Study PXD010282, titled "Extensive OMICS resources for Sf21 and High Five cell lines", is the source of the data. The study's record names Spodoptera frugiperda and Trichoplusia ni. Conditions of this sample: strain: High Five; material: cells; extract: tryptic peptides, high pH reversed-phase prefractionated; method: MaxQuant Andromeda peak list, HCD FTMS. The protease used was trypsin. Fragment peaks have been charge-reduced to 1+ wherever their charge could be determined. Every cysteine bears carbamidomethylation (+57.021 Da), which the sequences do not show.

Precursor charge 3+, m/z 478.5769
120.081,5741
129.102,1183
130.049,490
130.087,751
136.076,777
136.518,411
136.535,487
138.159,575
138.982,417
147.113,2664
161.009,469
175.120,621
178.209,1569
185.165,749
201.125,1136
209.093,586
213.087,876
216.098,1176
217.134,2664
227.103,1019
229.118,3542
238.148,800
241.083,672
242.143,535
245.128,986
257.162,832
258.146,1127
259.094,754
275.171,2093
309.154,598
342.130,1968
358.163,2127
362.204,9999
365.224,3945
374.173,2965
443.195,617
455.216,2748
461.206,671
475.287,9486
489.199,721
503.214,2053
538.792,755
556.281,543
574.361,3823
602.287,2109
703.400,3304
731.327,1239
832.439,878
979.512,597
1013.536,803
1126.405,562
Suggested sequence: IDEPFEEVISQK
Confidence: 99%
Could also be: none
PTMs: none; Formula: C64H100N14O23; Monoisotopic mass: 1432.7086 Da; Bond coverage: 10 of 11; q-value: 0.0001; Protein match: Uncharacterized protein LOC113509031 (LOC113509031, A0A7E5X654); Residues: 30-41; Neutral mass: 1432.709 Da; Residues whose order the peaks leave open: I1-D2
Matched peaks: 362.204 (y3), 475.287 (y4), 120.081 (Imm-F), 574.361 (y5), 229.118 (b2), 703.400 (y6), 374.173 (internal EPF), 455.216 (b4), 147.113 (y1), 217.134 (internal PF-CO), 358.163 (b3), 602.287 (b5), 275.171 (y2), 503.214 (internal EPFE), 342.130 (internal DEP), 731.327 (b6), 129.102 (y1-H2O), 216.098 (internal SQ), 201.125 (a2), 258.146 (y2-NH3), 227.103 (internal EP), 245.128 (internal PF), 832.439 (y7), 257.162 (y2-H2O), 238.148 (y4²⁺), 538.792 (y9²⁺), 259.094 (internal EE), 130.087 (y1-NH3), 489.199 (internal DEPF), 241.083 (internal EE-H2O), 979.512 (y8), 209.093 (internal EP-H2O)